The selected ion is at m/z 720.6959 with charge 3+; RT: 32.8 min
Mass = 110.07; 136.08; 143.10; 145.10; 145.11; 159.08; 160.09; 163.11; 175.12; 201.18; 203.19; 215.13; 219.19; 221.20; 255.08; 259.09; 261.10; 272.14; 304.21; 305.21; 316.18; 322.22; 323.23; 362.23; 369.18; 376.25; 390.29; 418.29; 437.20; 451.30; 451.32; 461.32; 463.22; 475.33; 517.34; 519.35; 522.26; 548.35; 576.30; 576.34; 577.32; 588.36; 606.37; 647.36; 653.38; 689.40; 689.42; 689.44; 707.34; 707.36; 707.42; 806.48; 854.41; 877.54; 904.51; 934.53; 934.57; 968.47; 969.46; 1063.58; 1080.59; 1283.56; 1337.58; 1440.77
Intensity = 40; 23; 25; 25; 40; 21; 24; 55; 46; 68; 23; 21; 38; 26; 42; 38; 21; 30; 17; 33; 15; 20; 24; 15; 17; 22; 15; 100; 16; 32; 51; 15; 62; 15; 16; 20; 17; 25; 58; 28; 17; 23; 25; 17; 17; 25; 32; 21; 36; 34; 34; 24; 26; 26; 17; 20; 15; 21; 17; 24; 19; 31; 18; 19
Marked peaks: 463.22: y4, 576.30: y5 +L, 707.34: y6 +M, 854.41: y7 +F, 1283.56: y11, 418.29: b1 +(itraq8)-L, 606.37: b3 +TS, 707.42: b4 +T, 806.48: b5 +V, 1063.58: b8 +AGE, 272.14: y2-NH3, 1337.58: y12-NH3, 588.36: b3-H2O, 689.42: b4-H2O, 390.29: a1, 305.21: whole tag
Top candidate: (itraq8)-LTSTVAGEENFMLSSNR, 99%
Modifications: an iTRAQ 8-plex tag on the N-terminus | Calculated monoisotopic mass: 2159.0835 Da | Mass error: -8.2 ppm | Backbone bonds with an ion: 10 of 16 | Residues the ladder does not order: T2-S3, G7-E8, E9-N10, S14-R17

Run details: The sample derives from Arachis hypogaea. Conditions of this sample: run type: fraction series; material: shell; extract: high-pH reversed-phase peptide fraction; itraq channels: mixed treatment conditions. The proteins were cleaved with trypsin. Acquisition instrument: TripleTOF 5600.